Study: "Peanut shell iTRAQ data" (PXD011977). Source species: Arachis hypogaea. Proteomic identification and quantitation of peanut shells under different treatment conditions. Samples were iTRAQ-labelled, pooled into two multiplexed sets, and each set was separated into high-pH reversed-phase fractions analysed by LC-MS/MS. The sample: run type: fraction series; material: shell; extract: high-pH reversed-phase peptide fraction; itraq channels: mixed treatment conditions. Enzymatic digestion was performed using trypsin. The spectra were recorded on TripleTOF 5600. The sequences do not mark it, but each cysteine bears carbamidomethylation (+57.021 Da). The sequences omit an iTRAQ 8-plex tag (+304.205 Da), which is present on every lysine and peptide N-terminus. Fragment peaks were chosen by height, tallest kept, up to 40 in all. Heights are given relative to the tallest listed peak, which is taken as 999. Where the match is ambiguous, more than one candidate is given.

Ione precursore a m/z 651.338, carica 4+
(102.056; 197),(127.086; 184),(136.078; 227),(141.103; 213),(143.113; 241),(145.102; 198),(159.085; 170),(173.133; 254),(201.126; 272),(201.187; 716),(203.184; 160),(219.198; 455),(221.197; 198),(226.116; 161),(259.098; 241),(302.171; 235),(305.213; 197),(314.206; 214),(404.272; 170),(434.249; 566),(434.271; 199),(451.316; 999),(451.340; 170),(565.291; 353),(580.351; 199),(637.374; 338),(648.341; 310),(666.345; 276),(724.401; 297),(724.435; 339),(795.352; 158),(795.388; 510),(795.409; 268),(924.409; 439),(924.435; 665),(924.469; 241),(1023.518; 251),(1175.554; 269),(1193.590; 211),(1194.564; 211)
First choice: EMTEEVTSILVADGVSGEK
Probability correct: 0.99
Formula: C97[13C]14H188N26[15N]2O40S
Theoretical neutral mass: 2601.3669 Da
Backbone bonds with an ion: 9 of 18
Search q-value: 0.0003
Fragment assignments:
(102.056; 197) (unknown),(127.086; 184) (unknown),(136.078; 227) (unknown),(141.103; 213) (unknown),(143.113; 241) (unknown),(145.102; 198) (unknown),(159.085; 170) (unknown),(173.133; 254) (unknown),(201.126; 272) (unknown),(201.187; 716) (unknown),(203.184; 160) (unknown),(219.198; 455) (unknown),(221.197; 198) (unknown),(226.116; 161) (unknown),(259.098; 241) (unknown),(302.171; 235) (int TSI),(305.213; 197) (unknown),(314.206; 214) (int SIL),(404.272; 170) (unknown),(434.249; 566) (b1),(434.271; 199) (unknown),(451.316; 999) (y1),(451.340; 170) (unknown),(565.291; 353) (b2),(580.351; 199) (y2),(637.374; 338) (y3),(648.341; 310) (b3-18),(666.345; 276) (b3),(724.401; 297) (y4),(724.435; 339) (unknown),(795.352; 158) (unknown),(795.388; 510) (b4),(795.409; 268) (unknown),(924.409; 439) (unknown),(924.435; 665) (b5),(924.469; 241) (unknown),(1023.518; 251) (unknown),(1175.554; 269) (unknown),(1193.590; 211) (b8-18),(1194.564; 211) (unknown)